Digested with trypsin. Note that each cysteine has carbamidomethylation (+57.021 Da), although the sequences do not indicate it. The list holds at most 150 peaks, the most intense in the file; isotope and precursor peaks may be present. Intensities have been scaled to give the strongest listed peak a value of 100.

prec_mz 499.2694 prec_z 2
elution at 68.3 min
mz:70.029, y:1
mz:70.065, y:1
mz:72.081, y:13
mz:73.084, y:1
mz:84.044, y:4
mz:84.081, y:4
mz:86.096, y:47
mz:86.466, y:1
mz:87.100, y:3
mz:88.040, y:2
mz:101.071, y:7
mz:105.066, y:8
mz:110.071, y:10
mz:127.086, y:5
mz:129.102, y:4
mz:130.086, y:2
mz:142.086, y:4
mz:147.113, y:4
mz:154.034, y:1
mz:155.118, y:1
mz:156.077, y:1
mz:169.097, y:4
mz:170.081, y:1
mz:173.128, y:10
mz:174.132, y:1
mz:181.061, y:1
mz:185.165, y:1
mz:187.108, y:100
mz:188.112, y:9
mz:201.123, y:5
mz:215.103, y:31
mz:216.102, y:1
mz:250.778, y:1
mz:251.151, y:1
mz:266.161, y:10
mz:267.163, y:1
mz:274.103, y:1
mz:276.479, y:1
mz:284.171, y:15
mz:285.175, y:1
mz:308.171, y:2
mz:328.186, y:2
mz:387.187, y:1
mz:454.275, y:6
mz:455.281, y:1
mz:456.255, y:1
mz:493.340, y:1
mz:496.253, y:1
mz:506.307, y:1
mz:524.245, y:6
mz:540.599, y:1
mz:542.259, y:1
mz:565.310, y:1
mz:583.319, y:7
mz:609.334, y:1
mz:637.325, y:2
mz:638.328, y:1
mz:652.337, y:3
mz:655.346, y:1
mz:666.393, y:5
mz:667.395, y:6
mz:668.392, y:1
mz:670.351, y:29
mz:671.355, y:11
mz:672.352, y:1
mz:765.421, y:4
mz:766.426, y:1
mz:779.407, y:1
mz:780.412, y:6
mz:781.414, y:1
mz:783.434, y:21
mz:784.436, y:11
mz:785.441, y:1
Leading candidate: DVLSEGLHK [high, 99%]
Elemental formula: C43H72N12O15
Precursor mass error: +0.2 ppm
Share of listed intensity explained: 82%
Cleavages seen: 6 of 8
Species: Helicobacter pylori
Neutral mass: 996.524 Da
Peak assignments:
147.113,y1+
284.171,y2+
454.275,y4+
583.319,y5+
670.351,y6+
783.434,y7+
215.103,b2+
328.186,b3+
129.102,y1-H2O+
130.086,y1-NH3+
266.161,y2-H2O+
565.310,y5-H2O+
652.337,y6-H2O+
765.421,y7-H2O+
88.040,a1+
187.108,a2+
173.128,int. LS-CO
201.123,int. LS
251.151,int. LH
274.103,int. SEG
308.171,int. GLH
387.187,int. LSEG
72.081,immonium V
84.044,immonium E-H2O
84.081,immonium K-NH3
86.096,immonium L/I
110.071,immonium H
73.084,immonium V isotope
87.100,immonium L/I isotope
174.132,int. LS-CO isotope
188.112,a2+ isotope
267.163,y2-H2O+ isotope
285.175,y2+ isotope
455.281,y4+ isotope
671.355,y6+ isotope
766.426,y7-H2O+ isotope
784.436,y7+ isotope
785.441,y7+ 2nd isotope